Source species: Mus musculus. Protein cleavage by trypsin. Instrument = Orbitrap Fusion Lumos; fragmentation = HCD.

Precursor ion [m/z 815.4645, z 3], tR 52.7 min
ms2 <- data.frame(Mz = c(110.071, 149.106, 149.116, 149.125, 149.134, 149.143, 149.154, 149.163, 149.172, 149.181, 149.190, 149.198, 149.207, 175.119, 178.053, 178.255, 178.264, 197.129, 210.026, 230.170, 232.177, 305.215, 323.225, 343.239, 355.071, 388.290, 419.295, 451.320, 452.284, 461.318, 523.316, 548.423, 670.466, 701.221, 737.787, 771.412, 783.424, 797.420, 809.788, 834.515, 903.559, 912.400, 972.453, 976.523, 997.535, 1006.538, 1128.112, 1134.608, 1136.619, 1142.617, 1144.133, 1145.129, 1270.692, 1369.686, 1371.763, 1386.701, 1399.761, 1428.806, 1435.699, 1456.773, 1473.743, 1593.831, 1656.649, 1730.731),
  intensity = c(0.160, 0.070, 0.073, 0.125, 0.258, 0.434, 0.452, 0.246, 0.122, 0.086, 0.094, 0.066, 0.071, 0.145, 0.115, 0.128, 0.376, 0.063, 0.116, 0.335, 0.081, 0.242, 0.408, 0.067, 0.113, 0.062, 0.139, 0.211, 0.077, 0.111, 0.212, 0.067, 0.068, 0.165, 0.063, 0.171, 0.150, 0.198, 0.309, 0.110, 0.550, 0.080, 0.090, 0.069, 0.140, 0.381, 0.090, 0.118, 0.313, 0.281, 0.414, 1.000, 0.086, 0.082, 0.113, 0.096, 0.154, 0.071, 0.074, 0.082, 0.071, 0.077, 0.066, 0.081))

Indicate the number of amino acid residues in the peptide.
Peptide length = 15 residues.

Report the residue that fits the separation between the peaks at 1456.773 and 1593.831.
They sit 137.058 apart, and that matches histidine (H) (residue mass 137.059).

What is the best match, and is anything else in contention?
(tmtpro)-RILTDYGFEGHPFRK(tmtpro), probability 0.99

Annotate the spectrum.
immonium H at 110.07, whole tag at 305.22, y1 at 451.32, b5^2 at 452.28, b1 at 461.32, y6^2 at 523.32, b3-NH3 at 670.47, y10^2 at 771.41, b11^2 at 797.42, prec-NH3^3 at 809.79, y4-NH3 at 834.52, b5 at 903.56, b14^2 at 997.54, a9 at 1371.76, b9 at 1399.76, b10 at 1456.77, b11 at 1593.83

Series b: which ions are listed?
b1, b5, b9, b10, b11 and b14.

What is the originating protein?
NADH dehydrogenase [ubiquinone] iron-sulfur protein 3, mitochondrial (Ndufs3, Q9DCT2), residues 185 to 199.

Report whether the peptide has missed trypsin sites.
2, on the C-terminal side of R1 and R14.